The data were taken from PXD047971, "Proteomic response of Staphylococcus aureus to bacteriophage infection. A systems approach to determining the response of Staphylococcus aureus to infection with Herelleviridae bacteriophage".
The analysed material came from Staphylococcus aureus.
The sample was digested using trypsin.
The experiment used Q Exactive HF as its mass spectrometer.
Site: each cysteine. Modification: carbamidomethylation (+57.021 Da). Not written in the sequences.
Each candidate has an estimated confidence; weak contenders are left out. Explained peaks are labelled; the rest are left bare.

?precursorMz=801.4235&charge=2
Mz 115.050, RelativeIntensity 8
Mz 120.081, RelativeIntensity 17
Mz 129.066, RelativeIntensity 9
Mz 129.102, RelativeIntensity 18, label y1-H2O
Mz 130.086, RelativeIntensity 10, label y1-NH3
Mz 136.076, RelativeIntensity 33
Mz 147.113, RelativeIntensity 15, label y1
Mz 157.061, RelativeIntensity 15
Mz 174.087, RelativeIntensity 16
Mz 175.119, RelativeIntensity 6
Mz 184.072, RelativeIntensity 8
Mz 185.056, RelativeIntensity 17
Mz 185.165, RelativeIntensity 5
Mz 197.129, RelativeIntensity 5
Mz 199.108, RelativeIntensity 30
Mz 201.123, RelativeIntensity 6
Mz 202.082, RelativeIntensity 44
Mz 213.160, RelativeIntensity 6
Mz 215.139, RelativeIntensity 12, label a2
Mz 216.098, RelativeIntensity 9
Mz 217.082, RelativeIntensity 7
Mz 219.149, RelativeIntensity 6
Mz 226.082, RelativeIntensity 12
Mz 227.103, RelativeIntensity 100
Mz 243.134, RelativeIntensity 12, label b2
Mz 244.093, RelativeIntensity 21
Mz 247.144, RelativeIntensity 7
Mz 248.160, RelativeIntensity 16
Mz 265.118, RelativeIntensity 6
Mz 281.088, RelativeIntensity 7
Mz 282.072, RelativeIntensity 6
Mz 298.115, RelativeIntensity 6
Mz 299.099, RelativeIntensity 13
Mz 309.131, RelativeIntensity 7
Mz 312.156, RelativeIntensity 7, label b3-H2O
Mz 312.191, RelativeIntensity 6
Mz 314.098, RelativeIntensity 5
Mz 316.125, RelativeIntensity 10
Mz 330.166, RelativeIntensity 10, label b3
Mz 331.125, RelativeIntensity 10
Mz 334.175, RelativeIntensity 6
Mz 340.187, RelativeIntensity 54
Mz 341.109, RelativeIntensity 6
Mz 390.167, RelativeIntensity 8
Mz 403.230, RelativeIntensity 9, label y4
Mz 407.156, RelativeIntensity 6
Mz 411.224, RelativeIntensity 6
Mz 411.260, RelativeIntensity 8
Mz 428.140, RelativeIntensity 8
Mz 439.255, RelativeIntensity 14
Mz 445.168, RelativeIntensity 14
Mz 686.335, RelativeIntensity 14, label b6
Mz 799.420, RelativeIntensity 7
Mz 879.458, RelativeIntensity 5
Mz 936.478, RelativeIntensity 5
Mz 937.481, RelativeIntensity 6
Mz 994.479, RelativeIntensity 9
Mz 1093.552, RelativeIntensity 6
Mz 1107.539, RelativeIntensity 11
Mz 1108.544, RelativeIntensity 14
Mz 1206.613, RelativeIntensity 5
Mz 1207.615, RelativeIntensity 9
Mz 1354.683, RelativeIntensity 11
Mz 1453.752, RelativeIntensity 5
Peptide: LESLNEVTEAIAANK, probability 90%
Chemical formula: C68H116N18O26 | Share of listed intensity explained: 13% | Bond coverage: 5 of 14 | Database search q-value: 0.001 | Residues whose order the peaks leave open: L1-E2, L4-E6, V7-I11, A12-N14
Probably mixed in: NSNEYPEIVFVGNHLSSTYTK/3 at m/z 800.39, with 202.082 [b2]; 248.160 [y2]; 316.125 [b3]; 411.224 [y3]; 445.168 [b4]; 799.420 [y7]; 936.478 [y8]; 1107.539 [y10]; 1206.613 [y11]